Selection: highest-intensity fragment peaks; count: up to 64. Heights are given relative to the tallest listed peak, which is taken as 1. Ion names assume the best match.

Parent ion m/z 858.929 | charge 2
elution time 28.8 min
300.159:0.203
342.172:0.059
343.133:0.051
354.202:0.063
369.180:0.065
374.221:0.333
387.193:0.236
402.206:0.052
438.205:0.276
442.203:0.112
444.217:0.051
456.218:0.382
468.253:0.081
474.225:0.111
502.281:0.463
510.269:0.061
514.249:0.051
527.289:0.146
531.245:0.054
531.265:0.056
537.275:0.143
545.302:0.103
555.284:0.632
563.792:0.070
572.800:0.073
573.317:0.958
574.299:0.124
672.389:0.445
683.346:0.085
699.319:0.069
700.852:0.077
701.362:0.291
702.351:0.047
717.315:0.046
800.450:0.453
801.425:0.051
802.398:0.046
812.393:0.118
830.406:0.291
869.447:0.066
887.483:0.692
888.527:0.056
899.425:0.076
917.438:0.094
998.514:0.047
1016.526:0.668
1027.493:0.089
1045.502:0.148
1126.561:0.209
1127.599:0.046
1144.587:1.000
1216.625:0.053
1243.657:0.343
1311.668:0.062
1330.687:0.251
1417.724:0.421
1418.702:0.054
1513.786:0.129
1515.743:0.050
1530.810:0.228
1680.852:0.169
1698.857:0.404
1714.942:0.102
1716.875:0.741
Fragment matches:
y(7): 887.483
y(8) +E: 1016.526
y(10) +AE: 1216.625
y(11) +N: 1330.687
y(12) +S: 1417.724
y(13) +I: 1530.810
b(3) +ADI: 300.159
b(4) +S: 387.193
y(8)-H2O: 998.514
y(9)-H2O: 1127.599
y(12)-NH3 2+: 700.852
y(13)-NH3: 1513.786
b(4)-H2O: 369.180
p: 1716.875
Candidate: ADISNAEEWDLQVVK
Estimated probability: 0.90
Also possible: none in contention
Molecular formula: C75H117N19O27
Matched intensity: 29%
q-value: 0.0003
Precursor neutral mass: 1715.843 Da

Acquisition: organism=Arabidopsis thaliana. The study seeks proteins that interact with the kinase BSK1 in Arabidopsis. Sample details: material: seedlings; time: 10 days; extract: anti-GFP immunoprecipitation. Digestion: trypsin. Acquisition details: instrument timsTOF Pro, fragmentation CID.